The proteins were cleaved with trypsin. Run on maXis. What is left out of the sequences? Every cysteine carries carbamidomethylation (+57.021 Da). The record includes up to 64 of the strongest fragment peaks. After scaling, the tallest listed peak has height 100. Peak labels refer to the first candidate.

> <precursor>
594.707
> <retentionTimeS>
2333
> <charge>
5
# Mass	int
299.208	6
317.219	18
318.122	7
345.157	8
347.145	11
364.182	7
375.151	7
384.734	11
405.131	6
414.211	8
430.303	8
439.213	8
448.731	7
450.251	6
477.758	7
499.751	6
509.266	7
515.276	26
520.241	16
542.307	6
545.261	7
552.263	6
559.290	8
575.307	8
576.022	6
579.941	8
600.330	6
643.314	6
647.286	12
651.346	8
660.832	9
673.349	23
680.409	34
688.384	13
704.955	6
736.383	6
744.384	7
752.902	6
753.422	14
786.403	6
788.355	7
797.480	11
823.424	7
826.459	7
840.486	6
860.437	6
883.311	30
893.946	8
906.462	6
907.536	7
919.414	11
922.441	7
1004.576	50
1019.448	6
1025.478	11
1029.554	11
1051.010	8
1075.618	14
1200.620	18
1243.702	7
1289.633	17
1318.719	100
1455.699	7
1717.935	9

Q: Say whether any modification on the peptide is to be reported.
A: None.

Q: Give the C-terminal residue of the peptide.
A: It is lysine (K).

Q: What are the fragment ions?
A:
  299.208 y3-H2O
  317.219 y3
  375.151 MWG internal
  414.211 HYL internal
  430.303 y4
  515.276 b8 2+
  542.307 b4
  651.346 y12-NH3 2+
  673.349 b5
  680.409 y6
  744.384 y13-NH3 2+
  752.902 y13 2+
  826.459 y14 2+
  907.536 y8
  919.414 b15 2+
  1004.576 y9
  1029.554 b8
  1243.702 y11-H2O
  1318.719 y12

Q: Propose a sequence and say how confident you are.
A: KHYLMWGLSSDFWGEKPNLSYIIGK
Confidence: 0.99

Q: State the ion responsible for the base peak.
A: Peak m/z 1318.719 -> y12: the last 12 residues (GEKPNLSYIIGK), charge 1+.

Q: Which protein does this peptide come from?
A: Complement C3 (C3, P01024), residues 1600 to 1624.